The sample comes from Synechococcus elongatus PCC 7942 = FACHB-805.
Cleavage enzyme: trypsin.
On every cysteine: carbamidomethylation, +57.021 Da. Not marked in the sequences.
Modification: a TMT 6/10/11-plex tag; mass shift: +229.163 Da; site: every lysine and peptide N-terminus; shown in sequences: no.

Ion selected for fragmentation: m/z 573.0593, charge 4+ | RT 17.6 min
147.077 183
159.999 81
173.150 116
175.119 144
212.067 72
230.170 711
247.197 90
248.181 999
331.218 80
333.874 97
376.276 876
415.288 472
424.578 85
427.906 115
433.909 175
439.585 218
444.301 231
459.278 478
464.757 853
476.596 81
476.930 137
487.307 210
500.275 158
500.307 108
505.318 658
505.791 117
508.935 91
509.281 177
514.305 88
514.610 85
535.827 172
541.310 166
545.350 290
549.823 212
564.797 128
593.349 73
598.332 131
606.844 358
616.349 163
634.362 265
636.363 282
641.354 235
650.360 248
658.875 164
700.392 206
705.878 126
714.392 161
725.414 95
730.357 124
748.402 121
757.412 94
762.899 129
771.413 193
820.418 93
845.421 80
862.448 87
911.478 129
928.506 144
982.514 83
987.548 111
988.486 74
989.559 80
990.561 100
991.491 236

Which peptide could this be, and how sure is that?
GRRPSPFANSQNNEEK (99%)

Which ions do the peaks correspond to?
376.276 y1
505.318 y2
634.362 y3
748.402 y4
862.448 y5
514.305 b7++
549.823 b8++
606.844 b9++
650.360 b10++
433.909 b10+++
714.392 b11++
476.596 b11+++
771.413 b12++
514.610 b12+++
487.307 y2-H2O
616.349 y3-H2O
845.421 y5-NH3
505.791 b7-NH3++
541.310 b8-NH3++
598.332 b9-NH3++
641.354 b10-H2O++
705.878 b11-NH3++
762.899 b12-NH3++
230.170 tag ion
476.930 b11+++ M+1

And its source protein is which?
Uncharacterized protein (Synpcc7942_0347, Q31RE0), residues 31 to 46.

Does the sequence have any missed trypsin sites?
The chain stayed uncut after R2, which makes 1.